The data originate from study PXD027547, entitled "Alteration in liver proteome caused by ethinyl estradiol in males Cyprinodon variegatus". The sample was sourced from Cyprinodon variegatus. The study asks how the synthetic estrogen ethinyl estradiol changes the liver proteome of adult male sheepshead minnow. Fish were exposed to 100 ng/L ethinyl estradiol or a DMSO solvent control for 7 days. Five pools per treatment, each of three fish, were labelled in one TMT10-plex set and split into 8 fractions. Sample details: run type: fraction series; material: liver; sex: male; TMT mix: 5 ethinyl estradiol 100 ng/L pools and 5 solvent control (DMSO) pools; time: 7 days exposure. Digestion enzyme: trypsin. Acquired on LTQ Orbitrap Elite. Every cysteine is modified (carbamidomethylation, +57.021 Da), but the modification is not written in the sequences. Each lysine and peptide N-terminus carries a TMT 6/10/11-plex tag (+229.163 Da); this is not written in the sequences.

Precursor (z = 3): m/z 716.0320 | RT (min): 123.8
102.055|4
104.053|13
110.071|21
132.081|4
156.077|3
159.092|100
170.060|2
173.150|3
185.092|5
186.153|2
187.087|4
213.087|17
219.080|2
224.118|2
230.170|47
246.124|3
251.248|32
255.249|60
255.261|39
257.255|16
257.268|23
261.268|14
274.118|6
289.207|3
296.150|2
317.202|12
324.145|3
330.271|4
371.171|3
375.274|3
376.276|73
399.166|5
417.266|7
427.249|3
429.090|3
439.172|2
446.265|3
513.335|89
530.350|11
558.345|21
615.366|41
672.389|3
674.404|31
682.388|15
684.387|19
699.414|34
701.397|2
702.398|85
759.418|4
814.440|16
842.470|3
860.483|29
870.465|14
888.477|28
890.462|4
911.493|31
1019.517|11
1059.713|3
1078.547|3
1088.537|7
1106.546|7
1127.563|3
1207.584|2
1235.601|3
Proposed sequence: SQLGSWMSEPDWHK
Assignment confidence: almost certain, 99%
Alternatives: none
Elemental formula: C91[13C]8H146N22[15N]2O27S | Share of listed intensity explained: 77% | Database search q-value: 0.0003 | Protein's organism: Cyprinodon variegatus | Residues whose order the peaks leave open: Q2-L3
Interpreted peaks: y1 (376.28) | y2 (513.34) | y3 (699.41) | y4 (814.44) | y5 (911.49) | y7 (1127.56) | b1 (317.20) | b3 (558.35) | b4 (615.37) | b5 (702.40) | b6 (888.48) | b7 (1019.52) | b8 (1106.55) | b9 (1235.60) | y3-NH3 (682.39) | b2-H2O (427.25) | b5-H2O (684.39) | b6-H2O (870.47) | b8-H2O (1088.54) | a1 (289.21) | a2 (417.27) | a3 (530.35) | a5 (674.40) | a6 (860.48) | int. PD-CO (185.09) | int. PD (213.09) | int. MS (219.08) | int. SW-CO (246.12) | int. SW (274.12) | int. WH-CO (296.15) | int. WH (324.15) | int. PDW (399.17) | int. DWH (439.17) | imm(E) (102.06) | imm(M) (104.05) | imm(H) (110.07) | imm(W) (159.09) | whole tag (230.17)